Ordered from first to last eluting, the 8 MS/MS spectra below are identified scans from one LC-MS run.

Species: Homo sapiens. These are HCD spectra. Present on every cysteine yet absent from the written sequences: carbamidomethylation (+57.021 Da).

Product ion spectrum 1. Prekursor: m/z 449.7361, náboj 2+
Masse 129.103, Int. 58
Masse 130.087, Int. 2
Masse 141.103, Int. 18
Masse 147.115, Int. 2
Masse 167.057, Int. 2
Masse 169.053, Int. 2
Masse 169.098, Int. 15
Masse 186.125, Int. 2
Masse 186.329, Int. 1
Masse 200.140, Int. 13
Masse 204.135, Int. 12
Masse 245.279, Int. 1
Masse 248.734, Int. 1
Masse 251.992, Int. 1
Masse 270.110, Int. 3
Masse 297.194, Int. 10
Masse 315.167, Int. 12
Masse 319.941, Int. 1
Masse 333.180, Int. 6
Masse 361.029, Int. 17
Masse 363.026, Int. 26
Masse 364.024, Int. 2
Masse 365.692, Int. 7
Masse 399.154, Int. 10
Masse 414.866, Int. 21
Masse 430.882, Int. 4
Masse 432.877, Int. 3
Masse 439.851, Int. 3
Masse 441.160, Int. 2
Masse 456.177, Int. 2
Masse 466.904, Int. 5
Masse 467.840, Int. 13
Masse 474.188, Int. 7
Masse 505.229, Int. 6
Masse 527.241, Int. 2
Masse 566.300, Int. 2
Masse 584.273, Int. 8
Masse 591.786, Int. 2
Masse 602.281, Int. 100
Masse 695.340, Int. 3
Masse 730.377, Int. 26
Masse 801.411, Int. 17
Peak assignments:
| m/z | ion |
|---|---|
| 147.115 | y1 +K |
| 204.135 | y2 +G |
| 333.180 | y3 +E |
| 505.229 | y5 +GD |
| 602.281 | y6 +P |
| 730.377 | y7 +K |
| 365.692 | y7²⁺ |
| 801.411 | y8 +A |
| 169.098 | b2 +PA |
| 297.194 | b3 +K |
| 566.300 | b6 +PGD |
| 695.340 | b7 +E |
| 129.103 | y1-H2O |
| 130.087 | y1-NH3 |
| 186.125 | y2-H2O |
| 315.167 | y3-H2O |
| 584.273 | y6-H2O |
| 141.103 | a2 |
| 200.140 | internal AK |
| 270.110 | internal PGD |
| 399.154 | internal PGDE |
| 456.177 | internal PGDEG |
Candidate sequences:
1. PAKPGDEGK [very strong]

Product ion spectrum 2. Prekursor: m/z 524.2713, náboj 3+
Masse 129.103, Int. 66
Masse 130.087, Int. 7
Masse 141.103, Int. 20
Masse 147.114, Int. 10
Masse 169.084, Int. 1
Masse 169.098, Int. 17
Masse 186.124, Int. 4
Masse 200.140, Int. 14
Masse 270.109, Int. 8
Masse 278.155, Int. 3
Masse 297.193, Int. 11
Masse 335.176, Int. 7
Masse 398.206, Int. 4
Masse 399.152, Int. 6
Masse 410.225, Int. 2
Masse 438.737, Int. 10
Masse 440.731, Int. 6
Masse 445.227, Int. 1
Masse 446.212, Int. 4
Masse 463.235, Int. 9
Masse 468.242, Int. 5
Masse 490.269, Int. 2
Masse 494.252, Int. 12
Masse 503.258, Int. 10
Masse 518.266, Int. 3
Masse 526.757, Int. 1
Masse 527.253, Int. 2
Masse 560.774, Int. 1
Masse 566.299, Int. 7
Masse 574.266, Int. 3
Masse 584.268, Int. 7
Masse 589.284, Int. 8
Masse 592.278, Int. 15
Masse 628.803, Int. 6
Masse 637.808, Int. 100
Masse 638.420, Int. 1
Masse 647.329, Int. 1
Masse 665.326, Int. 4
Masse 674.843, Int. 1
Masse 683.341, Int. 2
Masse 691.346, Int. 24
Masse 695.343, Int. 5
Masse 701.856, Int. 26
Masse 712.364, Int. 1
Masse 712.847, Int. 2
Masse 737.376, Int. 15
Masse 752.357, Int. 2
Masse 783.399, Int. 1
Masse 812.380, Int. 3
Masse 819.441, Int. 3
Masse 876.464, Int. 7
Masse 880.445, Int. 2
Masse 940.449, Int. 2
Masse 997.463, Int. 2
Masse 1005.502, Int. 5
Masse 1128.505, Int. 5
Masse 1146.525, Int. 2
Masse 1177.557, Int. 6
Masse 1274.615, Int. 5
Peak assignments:
| m/z | ion |
|---|---|
| 147.114 | y1 +K |
| 278.155 | y2 +M |
| 335.176 | y3 +G |
| 463.235 | y4 +Q |
| 592.278 | y5 +E |
| 691.346 | y6 +V |
| 819.441 | y7 +K |
| 410.225 | y7²⁺ |
| 876.464 | y8 +G |
| 438.737 | y8²⁺ |
| 1005.502 | y9 +E |
| 503.258 | y9²⁺ |
| 560.774 | y10²⁺ +D |
| 1177.557 | y11 +G |
| 589.284 | y11²⁺ |
| 1274.615 | y12 +P |
| 637.808 | y12²⁺ |
| 701.856 | y13²⁺ +K |
| 468.242 | y13³⁺ |
| 737.376 | y14²⁺ +A |
| 169.098 | b2 +PA |
| 297.193 | b3 +K |
| 566.299 | b6 +PGD |
| 695.343 | b7 +E |
| 752.357 | b8 +G |
| 440.731 | b9²⁺ +K |
| 490.269 | b10²⁺ +V |
| 647.329 | b13²⁺ +EQG |
| 712.847 | b14²⁺ +M |
| 129.103 | y1-H2O |
| 130.087 | y1-NH3 |
| 445.227 | y4-H2O |
| 446.212 | y4-NH3 |
| 574.266 | y5-H2O |
| 494.252 | y9-H2O²⁺ |
| 628.803 | y12-H2O²⁺ |
| 141.103 | a2 |
| 518.266 | parent-H2O³⁺ |
| 186.124 | internal GK |
| 200.140 | internal AK |
| 270.109 | internal PGD |
| 398.206 | internal KPGD |
| 399.152 | internal PGDE |
| 584.268 | internal PGDEGK |
Candidate sequences:
1. PAKPGDEGKVEQGMK [very strong]

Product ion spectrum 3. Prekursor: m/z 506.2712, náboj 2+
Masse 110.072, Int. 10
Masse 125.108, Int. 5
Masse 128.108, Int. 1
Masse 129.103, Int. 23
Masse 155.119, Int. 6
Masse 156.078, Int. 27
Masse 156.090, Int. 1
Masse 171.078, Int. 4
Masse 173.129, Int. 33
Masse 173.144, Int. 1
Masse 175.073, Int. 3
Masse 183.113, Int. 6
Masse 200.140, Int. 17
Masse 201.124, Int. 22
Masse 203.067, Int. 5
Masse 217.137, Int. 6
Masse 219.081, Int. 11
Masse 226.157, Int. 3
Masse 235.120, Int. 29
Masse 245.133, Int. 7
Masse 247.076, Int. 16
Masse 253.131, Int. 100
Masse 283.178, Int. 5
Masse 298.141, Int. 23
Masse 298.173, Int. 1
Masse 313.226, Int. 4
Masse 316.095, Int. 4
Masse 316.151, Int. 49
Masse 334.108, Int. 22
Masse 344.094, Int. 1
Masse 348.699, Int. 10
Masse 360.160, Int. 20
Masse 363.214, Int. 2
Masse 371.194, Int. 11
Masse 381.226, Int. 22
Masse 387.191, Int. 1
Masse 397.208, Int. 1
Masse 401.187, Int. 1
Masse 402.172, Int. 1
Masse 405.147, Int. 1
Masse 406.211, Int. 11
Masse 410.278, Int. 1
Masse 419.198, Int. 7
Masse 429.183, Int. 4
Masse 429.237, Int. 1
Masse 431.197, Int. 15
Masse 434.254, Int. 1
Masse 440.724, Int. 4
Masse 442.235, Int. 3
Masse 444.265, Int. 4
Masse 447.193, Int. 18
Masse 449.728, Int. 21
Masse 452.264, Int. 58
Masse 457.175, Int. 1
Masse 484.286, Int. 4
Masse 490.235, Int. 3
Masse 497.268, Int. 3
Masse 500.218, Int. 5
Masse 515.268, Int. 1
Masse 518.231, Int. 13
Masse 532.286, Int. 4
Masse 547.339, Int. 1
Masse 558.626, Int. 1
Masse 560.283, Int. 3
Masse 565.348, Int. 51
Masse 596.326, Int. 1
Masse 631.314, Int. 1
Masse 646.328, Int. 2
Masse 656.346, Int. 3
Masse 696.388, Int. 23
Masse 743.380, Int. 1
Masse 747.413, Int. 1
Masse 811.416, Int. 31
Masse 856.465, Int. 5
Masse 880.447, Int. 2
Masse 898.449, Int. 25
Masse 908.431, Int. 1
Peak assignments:
| m/z | ion |
|---|---|
| 156.078 | y1 +H |
| 253.131 | y2 +P |
| 381.226 | y3 +K |
| 452.264 | y4 +A |
| 565.348 | y5 +L |
| 283.178 | y5²⁺ |
| 696.388 | y6 +M |
| 348.699 | y6²⁺ |
| 811.416 | y7 +D |
| 406.211 | y7²⁺ |
| 898.449 | y8 +S |
| 449.728 | y8²⁺ |
| 201.124 | b2 +LS |
| 316.151 | b3 +D |
| 447.193 | b4 +M |
| 560.283 | b5 +L |
| 631.314 | b6 +A |
| 856.465 | b8 +KP |
| 235.120 | y2-H2O |
| 363.214 | y3-H2O |
| 434.254 | y4-H2O |
| 397.208 | y7-H2O²⁺ |
| 880.447 | y8-H2O |
| 440.724 | y8-H2O²⁺ |
| 183.113 | b2-H2O |
| 298.141 | b3-H2O |
| 429.183 | b4-H2O |
| 173.129 | a2 |
| 419.198 | a4 |
| 532.286 | a5 |
| 497.268 | parent-H2O²⁺ |
| 175.073 | internal SD-CO |
| 200.140 | internal AK |
| 203.067 | internal SD |
| 217.137 | internal ML-CO |
| 219.081 | internal DM-CO |
| 226.157 | internal KP |
| 245.133 | internal ML |
| 247.076 | internal DM |
| 313.226 | internal LAK |
| 316.095 | internal SDM-H2O |
| 334.108 | internal SDM |
| 360.160 | internal DML |
| 410.278 | internal LAKP |
| 431.197 | internal DMLA |
| 444.265 | internal MLAK |
| 110.072 | immonium H |
Candidate sequences:
1. LSDMLAKPH [very strong]

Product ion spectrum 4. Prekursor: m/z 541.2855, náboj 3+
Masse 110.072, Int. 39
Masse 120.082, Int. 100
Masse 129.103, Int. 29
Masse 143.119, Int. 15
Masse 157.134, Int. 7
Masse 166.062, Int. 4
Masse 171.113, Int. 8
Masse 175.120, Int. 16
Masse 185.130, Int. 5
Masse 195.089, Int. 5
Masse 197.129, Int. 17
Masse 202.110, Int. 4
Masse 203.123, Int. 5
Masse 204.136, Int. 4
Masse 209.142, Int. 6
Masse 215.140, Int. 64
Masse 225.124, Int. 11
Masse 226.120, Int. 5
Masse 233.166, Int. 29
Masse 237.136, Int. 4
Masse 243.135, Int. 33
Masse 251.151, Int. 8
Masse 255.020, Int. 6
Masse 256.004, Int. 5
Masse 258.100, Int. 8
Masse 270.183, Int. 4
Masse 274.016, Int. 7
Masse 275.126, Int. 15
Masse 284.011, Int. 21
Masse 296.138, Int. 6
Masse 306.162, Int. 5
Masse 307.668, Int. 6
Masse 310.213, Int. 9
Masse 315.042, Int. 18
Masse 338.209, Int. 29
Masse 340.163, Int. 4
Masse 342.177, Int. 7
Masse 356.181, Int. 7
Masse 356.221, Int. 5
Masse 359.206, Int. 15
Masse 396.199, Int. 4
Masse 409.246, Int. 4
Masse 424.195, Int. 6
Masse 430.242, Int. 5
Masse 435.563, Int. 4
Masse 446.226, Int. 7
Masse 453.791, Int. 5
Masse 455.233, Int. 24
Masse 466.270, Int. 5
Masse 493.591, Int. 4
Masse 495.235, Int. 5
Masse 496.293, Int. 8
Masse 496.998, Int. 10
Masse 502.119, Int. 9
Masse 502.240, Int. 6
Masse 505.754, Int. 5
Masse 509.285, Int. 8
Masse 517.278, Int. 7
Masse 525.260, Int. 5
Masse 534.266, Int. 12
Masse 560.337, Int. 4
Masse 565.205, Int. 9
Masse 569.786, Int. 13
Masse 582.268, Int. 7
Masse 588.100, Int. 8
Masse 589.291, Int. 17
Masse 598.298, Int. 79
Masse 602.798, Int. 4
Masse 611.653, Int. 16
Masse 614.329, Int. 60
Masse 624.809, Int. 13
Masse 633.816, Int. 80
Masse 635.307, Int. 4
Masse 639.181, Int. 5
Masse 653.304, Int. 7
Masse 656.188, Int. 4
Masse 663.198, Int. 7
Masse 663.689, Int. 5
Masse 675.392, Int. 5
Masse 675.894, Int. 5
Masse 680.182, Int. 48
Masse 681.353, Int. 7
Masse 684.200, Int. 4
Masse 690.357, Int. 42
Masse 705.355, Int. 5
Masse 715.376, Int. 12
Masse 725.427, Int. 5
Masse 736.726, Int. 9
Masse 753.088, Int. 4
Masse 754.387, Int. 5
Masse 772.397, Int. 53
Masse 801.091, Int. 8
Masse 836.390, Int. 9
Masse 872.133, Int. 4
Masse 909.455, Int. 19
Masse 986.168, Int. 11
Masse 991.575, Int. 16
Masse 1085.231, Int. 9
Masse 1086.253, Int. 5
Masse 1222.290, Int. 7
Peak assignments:
| m/z | ion |
|---|---|
| 175.120 | y1 +R |
| 359.206 | y3 +PS |
| 430.242 | y4 +A |
| 517.278 | y5 +S |
| 614.329 | y6 +P |
| 307.668 | y6²⁺ |
| 715.376 | y7 +T |
| 772.397 | y8 +G |
| 909.455 | y9 +H |
| 455.233 | y9²⁺ |
| 505.754 | y10²⁺ +T |
| 534.266 | y11²⁺ +G |
| 569.786 | y12²⁺ +A |
| 598.298 | y13²⁺ +G |
| 633.816 | y14²⁺ +A |
| 690.357 | y15²⁺ +L |
| 243.135 | b2 +Q[Deamidated]L |
| 356.221 | b3 +L |
| 342.177 | y3-NH3 |
| 754.387 | y8-H2O |
| 446.226 | y9-H2O²⁺ |
| 525.260 | y11-H2O²⁺ |
| 589.291 | y13-H2O²⁺ |
| 624.809 | y14-H2O²⁺ |
| 681.353 | y15-H2O²⁺ |
| 225.124 | b2-H2O |
| 338.209 | b3-H2O |
| 409.246 | b4-H2O |
| 466.270 | b5-H2O |
| 215.140 | a2 |
| 157.134 | internal LA-CO |
| 185.130 | internal LA |
| 195.089 | internal HG |
| 296.138 | internal GTH |
| 110.072 | immonium H |
Candidate sequences:
1. Q[Deamidated]LLAGAGTHGTPSAPSR [very strong]

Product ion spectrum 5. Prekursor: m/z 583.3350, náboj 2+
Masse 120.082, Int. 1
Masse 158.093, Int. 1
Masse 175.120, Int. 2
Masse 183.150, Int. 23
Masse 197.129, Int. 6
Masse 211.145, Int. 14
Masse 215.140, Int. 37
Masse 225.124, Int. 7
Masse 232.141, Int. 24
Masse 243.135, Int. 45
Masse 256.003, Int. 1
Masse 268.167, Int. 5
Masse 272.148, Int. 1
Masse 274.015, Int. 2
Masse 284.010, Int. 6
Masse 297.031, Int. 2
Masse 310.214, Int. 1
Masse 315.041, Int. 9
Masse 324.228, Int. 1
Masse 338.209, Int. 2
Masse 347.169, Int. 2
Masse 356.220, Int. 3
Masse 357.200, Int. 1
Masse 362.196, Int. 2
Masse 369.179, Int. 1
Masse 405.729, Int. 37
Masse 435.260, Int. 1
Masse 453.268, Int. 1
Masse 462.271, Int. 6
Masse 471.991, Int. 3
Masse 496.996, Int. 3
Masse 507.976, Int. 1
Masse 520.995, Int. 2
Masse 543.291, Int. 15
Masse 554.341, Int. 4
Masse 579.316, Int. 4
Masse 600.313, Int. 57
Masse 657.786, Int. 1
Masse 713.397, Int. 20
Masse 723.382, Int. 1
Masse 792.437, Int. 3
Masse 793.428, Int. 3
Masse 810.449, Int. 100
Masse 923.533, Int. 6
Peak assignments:
| m/z | ion |
|---|---|
| 175.120 | y1 +R |
| 232.141 | y2 +G |
| 347.169 | y3 +D |
| 543.291 | y5 +PV |
| 272.148 | y5²⁺ |
| 600.313 | y6 +G |
| 713.397 | y7 +L |
| 357.200 | y7²⁺ |
| 810.449 | y8 +P |
| 405.729 | y8²⁺ |
| 923.533 | y9 +L |
| 462.271 | y9²⁺ |
| 243.135 | b2 +EL |
| 356.220 | b3 +L |
| 453.268 | b4 +P |
| 158.093 | y1-NH3 |
| 792.437 | y8-H2O |
| 793.428 | y8-NH3 |
| 225.124 | b2-H2O |
| 338.209 | b3-H2O |
| 435.260 | b4-H2O |
| 215.140 | a2 |
| 183.150 | internal LP-CO |
| 197.129 | internal PV |
| 211.145 | internal LP |
| 268.167 | internal PLG |
| 324.228 | internal LLP |
| 369.179 | internal GPVD |
| 579.316 | internal PLGPVD |
Candidate sequences:
1. ELLPLGPVDGR [very strong]

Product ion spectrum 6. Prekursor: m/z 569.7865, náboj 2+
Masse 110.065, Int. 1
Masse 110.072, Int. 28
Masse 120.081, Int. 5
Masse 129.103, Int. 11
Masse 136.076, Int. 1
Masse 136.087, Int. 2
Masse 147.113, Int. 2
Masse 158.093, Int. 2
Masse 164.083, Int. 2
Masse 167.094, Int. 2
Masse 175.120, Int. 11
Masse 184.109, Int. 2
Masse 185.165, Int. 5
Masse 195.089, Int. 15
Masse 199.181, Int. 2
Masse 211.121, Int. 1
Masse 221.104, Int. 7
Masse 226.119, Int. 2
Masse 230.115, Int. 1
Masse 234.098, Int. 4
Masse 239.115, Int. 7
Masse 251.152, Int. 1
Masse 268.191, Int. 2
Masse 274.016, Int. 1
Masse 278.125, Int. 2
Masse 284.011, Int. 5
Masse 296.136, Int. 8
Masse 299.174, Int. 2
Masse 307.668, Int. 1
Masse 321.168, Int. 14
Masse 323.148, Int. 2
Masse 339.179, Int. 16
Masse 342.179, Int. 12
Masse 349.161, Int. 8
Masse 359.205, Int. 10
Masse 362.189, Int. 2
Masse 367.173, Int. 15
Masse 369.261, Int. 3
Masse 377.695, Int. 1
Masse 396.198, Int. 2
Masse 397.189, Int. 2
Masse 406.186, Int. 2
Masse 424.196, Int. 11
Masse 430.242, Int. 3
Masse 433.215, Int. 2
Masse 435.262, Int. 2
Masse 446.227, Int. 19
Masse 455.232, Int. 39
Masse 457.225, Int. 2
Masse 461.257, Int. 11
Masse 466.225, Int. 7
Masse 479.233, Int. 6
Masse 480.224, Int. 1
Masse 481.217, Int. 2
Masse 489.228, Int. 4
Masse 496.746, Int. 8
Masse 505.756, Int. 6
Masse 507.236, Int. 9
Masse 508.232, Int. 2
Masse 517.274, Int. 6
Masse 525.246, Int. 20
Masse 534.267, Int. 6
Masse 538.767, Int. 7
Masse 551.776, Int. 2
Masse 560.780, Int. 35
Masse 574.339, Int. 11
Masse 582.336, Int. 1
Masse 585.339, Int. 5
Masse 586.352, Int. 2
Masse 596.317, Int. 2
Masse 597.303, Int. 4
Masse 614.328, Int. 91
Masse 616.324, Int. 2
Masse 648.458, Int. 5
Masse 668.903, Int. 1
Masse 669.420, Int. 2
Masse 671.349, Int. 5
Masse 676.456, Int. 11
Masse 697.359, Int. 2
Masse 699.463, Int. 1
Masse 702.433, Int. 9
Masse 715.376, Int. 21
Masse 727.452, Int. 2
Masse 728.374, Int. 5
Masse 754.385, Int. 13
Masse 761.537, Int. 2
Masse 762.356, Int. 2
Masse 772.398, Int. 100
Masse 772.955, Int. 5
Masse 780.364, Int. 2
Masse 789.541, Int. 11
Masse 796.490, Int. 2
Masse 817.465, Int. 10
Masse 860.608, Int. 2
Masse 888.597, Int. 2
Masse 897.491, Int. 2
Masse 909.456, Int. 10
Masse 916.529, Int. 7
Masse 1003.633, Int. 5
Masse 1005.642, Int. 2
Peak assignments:
| m/z | ion |
|---|---|
| 175.120 | y1 +R |
| 359.205 | y3 +PS |
| 430.242 | y4 +A |
| 517.274 | y5 +S |
| 614.328 | y6 +P |
| 307.668 | y6²⁺ |
| 715.376 | y7 +T |
| 772.398 | y8 +G |
| 909.456 | y9 +H |
| 455.232 | y9²⁺ |
| 505.756 | y10²⁺ +T |
| 534.267 | y11²⁺ +G |
| 230.115 | b3 +AGT |
| 367.173 | b4 +H |
| 424.196 | b5 +G |
| 525.246 | b6 +T |
| 780.364 | b9 +PSA |
| 158.093 | y1-NH3 |
| 342.179 | y3-NH3 |
| 596.317 | y6-H2O |
| 597.303 | y6-NH3 |
| 697.359 | y7-H2O |
| 754.385 | y8-H2O |
| 377.695 | y8-H2O²⁺ |
| 446.227 | y9-H2O²⁺ |
| 496.746 | y10-H2O²⁺ |
| 349.161 | b4-H2O |
| 406.186 | b5-H2O |
| 507.236 | b6-H2O |
| 762.356 | b9-H2O |
| 339.179 | a4 |
| 396.198 | a5 |
| 560.780 | parent-H2O²⁺ |
| 167.094 | internal HG-CO |
| 195.089 | internal HG |
| 211.121 | internal TH-CO |
| 221.104 | internal TH-H2O |
| 239.115 | internal TH |
| 278.125 | internal GTH-H2O |
| 296.136 | internal GTH |
| 110.072 | immonium H |
Candidate sequences:
1. AGTHGTPSAPSR [very strong]

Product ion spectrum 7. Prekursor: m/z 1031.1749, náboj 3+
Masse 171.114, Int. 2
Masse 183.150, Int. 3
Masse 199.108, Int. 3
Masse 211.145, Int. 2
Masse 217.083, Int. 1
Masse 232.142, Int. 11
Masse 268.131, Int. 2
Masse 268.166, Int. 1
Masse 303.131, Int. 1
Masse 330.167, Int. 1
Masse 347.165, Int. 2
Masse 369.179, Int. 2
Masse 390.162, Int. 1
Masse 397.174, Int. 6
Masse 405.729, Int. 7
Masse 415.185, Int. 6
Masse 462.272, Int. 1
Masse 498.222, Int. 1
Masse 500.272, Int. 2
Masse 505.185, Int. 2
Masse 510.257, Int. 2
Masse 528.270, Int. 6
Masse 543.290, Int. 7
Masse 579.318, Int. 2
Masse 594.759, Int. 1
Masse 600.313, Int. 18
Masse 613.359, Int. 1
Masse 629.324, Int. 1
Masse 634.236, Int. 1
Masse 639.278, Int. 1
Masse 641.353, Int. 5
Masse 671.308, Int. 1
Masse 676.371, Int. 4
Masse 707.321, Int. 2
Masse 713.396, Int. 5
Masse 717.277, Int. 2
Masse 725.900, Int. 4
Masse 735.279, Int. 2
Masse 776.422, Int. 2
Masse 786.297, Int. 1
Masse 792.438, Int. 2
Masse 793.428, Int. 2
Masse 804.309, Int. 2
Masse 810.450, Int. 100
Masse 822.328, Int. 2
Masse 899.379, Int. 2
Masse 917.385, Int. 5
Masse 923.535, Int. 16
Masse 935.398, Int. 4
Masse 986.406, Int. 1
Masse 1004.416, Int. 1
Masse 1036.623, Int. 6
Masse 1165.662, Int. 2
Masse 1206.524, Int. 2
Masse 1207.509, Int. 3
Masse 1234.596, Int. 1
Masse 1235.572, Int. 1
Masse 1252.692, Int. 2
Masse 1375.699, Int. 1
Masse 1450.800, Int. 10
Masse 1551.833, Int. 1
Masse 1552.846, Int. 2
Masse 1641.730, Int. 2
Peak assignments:
| m/z | ion |
|---|---|
| 232.142 | y2 +GR |
| 347.165 | y3 +D |
| 543.290 | y5 +PV |
| 600.313 | y6 +G |
| 713.396 | y7 +L |
| 810.450 | y8 +P |
| 405.729 | y8²⁺ |
| 923.535 | y9 +L |
| 462.272 | y9²⁺ |
| 1036.623 | y10 +L |
| 1165.662 | y11 +E |
| 1252.692 | y12 +S |
| 1450.800 | y14 +PT |
| 725.900 | y14²⁺ |
| 1551.833 | y15 +T |
| 776.422 | y15²⁺ |
| 303.131 | b3 +SSQ |
| 390.162 | b4 +S |
| 505.185 | b5 +D |
| 634.236 | b6 +E |
| 735.279 | b7 +T |
| 935.398 | b9 +SL |
| 1641.730 | b17 |
| 792.438 | y8-H2O |
| 793.428 | y8-NH3 |
| 717.277 | b7-H2O |
| 804.309 | b8-H2O |
| 917.385 | b9-H2O |
| 1004.416 | b10-H2O |
| 1206.524 | b12-H2O |
| 1207.509 | b12-NH3 |
| 171.114 | internal LG |
| 183.150 | internal LP-CO |
| 199.108 | internal TP |
| 211.145 | internal LP |
| 217.083 | internal SE |
| 268.166 | internal PLG |
| 330.167 | internal SEL |
| 369.179 | internal GPVD |
| 415.185 | internal PTSE |
| 528.270 | internal PTSEL |
| 579.318 | internal PLGPVD |
| 641.353 | internal PTSELL |
| 1552.846 | y15+i |
Candidate sequences:
1. SSQSDETSLSTTASSATPTSELLPLGPVDGR [very strong]

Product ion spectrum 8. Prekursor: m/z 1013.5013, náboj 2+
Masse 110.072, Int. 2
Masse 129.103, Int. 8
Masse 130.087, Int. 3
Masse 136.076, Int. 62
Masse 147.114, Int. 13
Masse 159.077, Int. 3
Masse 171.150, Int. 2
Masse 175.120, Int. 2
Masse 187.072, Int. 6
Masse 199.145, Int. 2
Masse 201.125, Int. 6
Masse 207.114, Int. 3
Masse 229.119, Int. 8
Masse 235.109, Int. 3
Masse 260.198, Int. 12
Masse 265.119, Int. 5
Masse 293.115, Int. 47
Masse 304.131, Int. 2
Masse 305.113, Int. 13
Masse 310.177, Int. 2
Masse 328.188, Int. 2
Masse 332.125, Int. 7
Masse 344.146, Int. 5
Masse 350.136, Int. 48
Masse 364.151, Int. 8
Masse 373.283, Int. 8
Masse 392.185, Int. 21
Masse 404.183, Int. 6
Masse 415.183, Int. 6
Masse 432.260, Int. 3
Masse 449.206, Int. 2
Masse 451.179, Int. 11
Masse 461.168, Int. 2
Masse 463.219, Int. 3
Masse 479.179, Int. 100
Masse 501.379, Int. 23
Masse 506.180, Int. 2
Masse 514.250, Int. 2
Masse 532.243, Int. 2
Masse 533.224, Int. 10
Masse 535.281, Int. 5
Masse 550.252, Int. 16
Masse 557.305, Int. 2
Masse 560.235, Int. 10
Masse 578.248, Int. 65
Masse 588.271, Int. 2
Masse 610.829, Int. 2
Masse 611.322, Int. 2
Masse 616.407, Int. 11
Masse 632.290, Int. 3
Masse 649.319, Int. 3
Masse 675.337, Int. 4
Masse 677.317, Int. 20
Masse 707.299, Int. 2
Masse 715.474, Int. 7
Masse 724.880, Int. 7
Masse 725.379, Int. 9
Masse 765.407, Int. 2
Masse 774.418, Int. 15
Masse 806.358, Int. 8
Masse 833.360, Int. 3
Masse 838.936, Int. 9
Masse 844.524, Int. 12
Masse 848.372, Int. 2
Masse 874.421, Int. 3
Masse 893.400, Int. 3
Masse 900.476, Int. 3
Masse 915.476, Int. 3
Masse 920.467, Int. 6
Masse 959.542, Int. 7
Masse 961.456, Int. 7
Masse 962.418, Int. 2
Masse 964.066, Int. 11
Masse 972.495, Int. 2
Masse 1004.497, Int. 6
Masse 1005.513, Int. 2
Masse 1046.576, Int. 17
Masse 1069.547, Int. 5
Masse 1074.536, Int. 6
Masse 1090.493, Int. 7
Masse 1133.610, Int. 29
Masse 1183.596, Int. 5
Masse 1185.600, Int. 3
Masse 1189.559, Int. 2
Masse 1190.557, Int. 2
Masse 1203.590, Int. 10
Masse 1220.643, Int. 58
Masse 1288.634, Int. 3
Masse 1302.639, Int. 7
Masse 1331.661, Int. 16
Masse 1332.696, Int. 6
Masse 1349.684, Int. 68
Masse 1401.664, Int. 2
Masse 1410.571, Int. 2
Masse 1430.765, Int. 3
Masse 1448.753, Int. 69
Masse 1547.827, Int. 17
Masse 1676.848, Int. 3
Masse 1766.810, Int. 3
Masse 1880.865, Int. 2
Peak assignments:
| m/z | ion |
|---|---|
| 147.114 | y1 +K |
| 260.198 | y2 +L |
| 373.283 | y3 +L |
| 501.379 | y4 +K |
| 616.407 | y5 +D |
| 715.474 | y6 +V |
| 844.524 | y7 +E |
| 959.542 | y8 +D |
| 1046.576 | y9 +S |
| 1133.610 | y10 +S |
| 1220.643 | y11 +S |
| 610.829 | y11²⁺ |
| 1349.684 | y12 +E |
| 1448.753 | y13 +V |
| 724.880 | y13²⁺ |
| 1547.827 | y14 +V |
| 774.418 | y14²⁺ |
| 1676.848 | y15 +E |
| 838.936 | y15²⁺ |
| 920.467 | y16²⁺ +Y |
| 187.072 | b2 +DA |
| 350.136 | b3 +Y |
| 479.179 | b4 +E |
| 578.248 | b5 +V |
| 677.317 | b6 +V |
| 806.358 | b7 +E |
| 893.400 | b8 +S |
| 1766.810 | b16 |
| 129.103 | y1-H2O |
| 130.087 | y1-NH3 |
| 1331.661 | y12-H2O |
| 765.407 | y14-H2O²⁺ |
| 332.125 | b3-H2O |
| 461.168 | b4-H2O |
| 560.235 | b5-H2O |
| 962.418 | b9-H2O |
| 159.077 | a2 |
| 550.252 | a5 |
| 649.319 | a6 |
| 1004.497 | parent-H2O²⁺ |
| 171.150 | internal VV-CO |
| 199.145 | internal VV |
| 201.125 | internal EV-CO |
| 207.114 | internal AY-CO |
| 229.119 | internal EV |
| 235.109 | internal AY |
| 265.119 | internal YE-CO |
| 293.115 | internal YE |
| 310.177 | internal EVV-H2O |
| 328.188 | internal EVV |
| 344.146 | internal DEV |
| 364.151 | internal AYE |
| 392.185 | internal YEV |
| 463.219 | internal AYEV |
| 136.076 | immonium Y |
| 725.379 | y13²⁺+i |
Candidate sequences:
1. DAYEVVESSSDEVDKLLK [very strong]